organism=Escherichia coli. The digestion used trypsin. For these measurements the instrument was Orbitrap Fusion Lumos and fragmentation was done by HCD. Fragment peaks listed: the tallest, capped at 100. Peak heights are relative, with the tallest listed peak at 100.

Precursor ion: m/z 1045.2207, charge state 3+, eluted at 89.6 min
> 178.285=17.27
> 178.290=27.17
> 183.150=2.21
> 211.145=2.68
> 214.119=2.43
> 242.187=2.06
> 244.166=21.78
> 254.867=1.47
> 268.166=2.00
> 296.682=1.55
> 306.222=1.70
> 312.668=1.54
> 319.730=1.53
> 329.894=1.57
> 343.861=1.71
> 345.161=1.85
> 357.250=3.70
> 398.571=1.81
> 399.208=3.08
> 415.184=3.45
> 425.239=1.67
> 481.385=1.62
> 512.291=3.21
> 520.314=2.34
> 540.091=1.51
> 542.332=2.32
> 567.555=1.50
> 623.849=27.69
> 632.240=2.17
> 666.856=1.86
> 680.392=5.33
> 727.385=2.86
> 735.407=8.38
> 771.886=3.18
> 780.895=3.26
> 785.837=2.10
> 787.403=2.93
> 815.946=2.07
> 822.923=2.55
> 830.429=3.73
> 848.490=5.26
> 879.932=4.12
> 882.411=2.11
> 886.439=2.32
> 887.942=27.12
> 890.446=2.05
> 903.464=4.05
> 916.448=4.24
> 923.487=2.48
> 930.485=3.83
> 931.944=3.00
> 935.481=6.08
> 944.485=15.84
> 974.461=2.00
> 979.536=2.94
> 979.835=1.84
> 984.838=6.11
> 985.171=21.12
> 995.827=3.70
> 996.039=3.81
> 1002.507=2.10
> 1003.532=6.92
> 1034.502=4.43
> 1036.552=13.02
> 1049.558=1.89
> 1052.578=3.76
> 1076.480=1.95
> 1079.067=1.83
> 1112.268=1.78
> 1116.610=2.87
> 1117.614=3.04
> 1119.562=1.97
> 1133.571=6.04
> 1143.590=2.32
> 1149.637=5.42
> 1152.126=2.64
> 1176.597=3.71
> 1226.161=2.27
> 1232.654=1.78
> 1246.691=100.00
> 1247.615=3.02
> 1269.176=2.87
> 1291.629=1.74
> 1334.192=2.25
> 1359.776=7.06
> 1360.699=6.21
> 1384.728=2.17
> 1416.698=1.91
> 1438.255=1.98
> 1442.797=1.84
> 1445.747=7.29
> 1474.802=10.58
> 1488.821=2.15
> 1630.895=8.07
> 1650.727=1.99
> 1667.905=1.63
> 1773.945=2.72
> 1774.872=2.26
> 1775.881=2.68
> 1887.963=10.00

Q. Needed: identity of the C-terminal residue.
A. K = lysine.

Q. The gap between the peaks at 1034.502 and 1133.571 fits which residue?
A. Here the gap is 99.069, a match for valine (V) with its residue mass of 99.068.

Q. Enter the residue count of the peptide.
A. A total of 28 residues.

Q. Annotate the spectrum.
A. 244.166 [y(2) +PK], 357.250 [y(3) +L], 520.314 [y(4) +Y], 735.407 [y(6) +SQ], 848.490 [y(7) +I], 979.536 [y(8) +M], 1036.552 [y(9) +G], 1149.637 [y(10) +L], 1246.691 [y(11) +P], 623.849 [y(11)^2+], 1359.776 [y(12) +I], 680.392 [y(12)^2+], 1474.802 [y(13) +D], 1630.895 [y(15) +GV], 815.946 [y(15)^2+], 1773.945 [y(16) +E[+14.0157]], 242.187 [b(2) +IK], 542.332 [b(5) +NSV], 903.464 [b(8) +ETM], 1034.502 [b(9) +M], 1133.571 [b(10) +V], 1247.615 [b(11) +N], 1360.699 [b(12) +L], 780.895 [b(14)^2+ +E[+14.0157]G], 830.429 [b(15)^2+ +V], 1774.872 [b(16) +D], 887.942 [b(16)^2+], 1887.963 [b(17) +I], 944.485 [b(17)^2+], 1049.558 [b(19)^2+ +PL], 1143.590 [b(21)^2+ +GM], 1445.747 [b(26)^2+], 886.439 [b(8)-NH3], 771.886 [b(14)-H2O^2+], 935.481 [b(17)-H2O^2+], 183.150 [int. IP-CO], 211.145 [int. IP], 214.119 [int. VN], 268.166 [int. PLG], 345.161 [int. MVN], 399.208 [int. PLGM], 415.184 [int. E[+14.0157]GVD], 425.239 [int. VDIP], 512.291 [int. PLGMI], 1775.881 [b(16) M+1]

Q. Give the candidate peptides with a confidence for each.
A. IKNSVETMMVNLE[+14.0157]GVDIPLGMISQYLPK - 0.90

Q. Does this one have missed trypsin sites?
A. n = 1; after K2.

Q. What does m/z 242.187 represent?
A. Peak m/z 242.187 -> b(2): the first 2 residues (IK), charge 1+.

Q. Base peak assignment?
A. m/z 1246.691 represents y(11), namely the last 11 residues (PLGMISQYLPK), charge 1+.

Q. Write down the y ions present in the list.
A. y2, y3, y4, y6, y7, y8, y9, y10, y11, y12, y13, y15 and y16.